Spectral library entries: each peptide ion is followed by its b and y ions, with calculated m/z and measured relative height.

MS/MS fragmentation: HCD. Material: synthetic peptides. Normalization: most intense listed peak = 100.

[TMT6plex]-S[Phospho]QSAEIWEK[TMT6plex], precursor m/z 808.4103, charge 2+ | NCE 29
376.276	100	y1
397.169	57	b1
505.318	48	y2
525.227	6	b2
612.259	9	b3
683.296	6	b4
691.398	95	y3
804.482	60	y4
812.339	33	b5
925.423	27	b6
933.524	24	y5
1004.561	30	y6
1091.593	30	y7
1111.502	9	b7
1219.652	33	y8
1240.545	11	b8

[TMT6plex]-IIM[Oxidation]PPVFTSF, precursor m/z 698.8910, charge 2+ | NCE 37
166.086	10	y1
253.118	11	y2
343.254	9	b1
354.166	2	y3
456.338	26	b2
603.374	100	b3
700.427	4	b4
794.408	2	y7
896.548	15	b6
1043.616	4	b7

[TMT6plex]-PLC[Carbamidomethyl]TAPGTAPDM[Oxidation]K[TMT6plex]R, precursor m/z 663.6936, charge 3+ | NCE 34
175.119	50	y1
340.210	100	y3 2+
440.307	25	b2
600.338	25	b3
609.329	50	y9 2+
701.385	25	b4
772.422	100	b5

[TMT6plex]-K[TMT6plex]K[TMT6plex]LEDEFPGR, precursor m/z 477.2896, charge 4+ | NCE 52
165.100	5	y3 2+
175.119	100	y1
232.140	17	y2
294.218	8	b1 2+
315.567	7	b2 3+
329.193	73	y3
353.262	3	b3 3+
396.276	8	b4 3+
434.618	37	b5 3+
472.847	1	b2 2+
476.262	52	y4
477.632	2	b6 3+
529.389	2	b3 2+
587.428	6	b1
593.910	3	b4 2+
605.304	45	y5
651.423	14	b5 2+
715.945	1	b6 2+
720.331	11	y6
849.374	5	y7
962.458	5	y8

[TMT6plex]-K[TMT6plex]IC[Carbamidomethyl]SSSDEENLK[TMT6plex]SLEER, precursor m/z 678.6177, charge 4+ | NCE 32
175.119	25	y1
304.162	50	y2
618.837	50	b7 2+
738.399	25	y10 2+
803.436	100	b15 3+
846.451	25	b16 3+

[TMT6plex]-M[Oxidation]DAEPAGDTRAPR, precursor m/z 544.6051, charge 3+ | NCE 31
175.119	2	y1
272.172	2	y2
300.682	100	y5 2+
343.209	2	y3
358.196	2	y6 2+
377.206	1	b1
470.752	39	y9 2+
492.233	5	b2
563.270	3	b3
570.791	15	y11 2+
628.305	19	y12 2+
645.303	1	b10 2+
692.312	17	b4
1032.451	16	b8

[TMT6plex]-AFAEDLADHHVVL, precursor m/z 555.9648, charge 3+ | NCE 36
132.102	17	y1
231.170	21	y2
301.207	14	b1
448.276	36	b2
452.256	1	y8 2+
467.298	6	y4
519.313	53	b3
600.298	45	b9 2+
604.357	4	y5
648.355	31	b4
668.828	60	b10 2+
718.362	13	b11 2+
763.382	100	b5
767.896	2	b12 2+
790.421	5	y7
876.466	8	b6
947.504	5	b7
1062.531	29	b8
1199.589	16	b9

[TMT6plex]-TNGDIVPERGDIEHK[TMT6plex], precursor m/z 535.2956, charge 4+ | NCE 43
257.171	19	y2 2+
321.692	1	y3 2+
331.218	8	b1
376.276	48	y1
437.240	1	y9 3+
445.261	7	b2
464.258	1	y6 2+
502.282	12	b3
513.335	18	y2
542.309	4	y7 2+
606.830	1	y8 2+
617.309	100	b4
642.377	4	y3
655.357	25	y9 2+
692.357	14	b11 2+
704.891	3	y10 2+
730.393	13	b5
755.461	3	y4
813.420	1	b13 2+
829.462	3	b6
927.510	2	y6

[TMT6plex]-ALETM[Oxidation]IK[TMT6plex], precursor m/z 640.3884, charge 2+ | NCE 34
301.207	100	b1
376.276	81	y1
414.291	65	b2
489.360	29	y2
543.334	68	b3
636.395	6	y3
644.382	35	b4
737.443	13	y4
791.417	10	b5
866.485	10	y5
904.501	6	b6
979.570	10	y6

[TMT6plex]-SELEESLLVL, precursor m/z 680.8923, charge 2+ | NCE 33
132.102	6	y1
231.170	32	y2
446.245	5	b2
559.329	20	b3
688.371	30	b4
817.414	23	b5
904.446	87	b6
1017.530	100	b7
1130.614	44	b8

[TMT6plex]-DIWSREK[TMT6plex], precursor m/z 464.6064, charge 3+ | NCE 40
331.213	3	y3 2+
345.197	100	b1
374.729	6	y4 2+
376.276	40	y1
444.250	9	b5 2+
458.281	64	b2
467.769	9	y5 2+
505.318	41	y2
508.772	4	b6 2+
524.311	48	y6 2+
644.361	27	b3
934.531	2	y5

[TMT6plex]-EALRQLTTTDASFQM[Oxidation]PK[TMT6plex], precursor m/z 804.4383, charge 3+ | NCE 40
237.168	9	y2 2+
350.221	6	b4 2+
359.213	12	b1
376.276	42	y1
414.250	4	b5 2+
430.250	8	b2
470.793	3	b6 2+
473.328	100	y2
521.316	4	b7 2+
543.334	12	b3
571.840	3	b8 2+
620.364	5	y3
622.364	4	b9 2+
679.878	89	b10 2+
699.435	7	b4
715.396	23	b11 2+
748.422	3	y4
758.912	29	b12 2+
827.494	2	b5
832.446	12	b13 2+
896.476	11	b14 2+
940.578	3	b6
1053.560	2	y7
1358.748	17	b10
1429.785	2	b11
1516.817	2	b12
1663.885	2	b13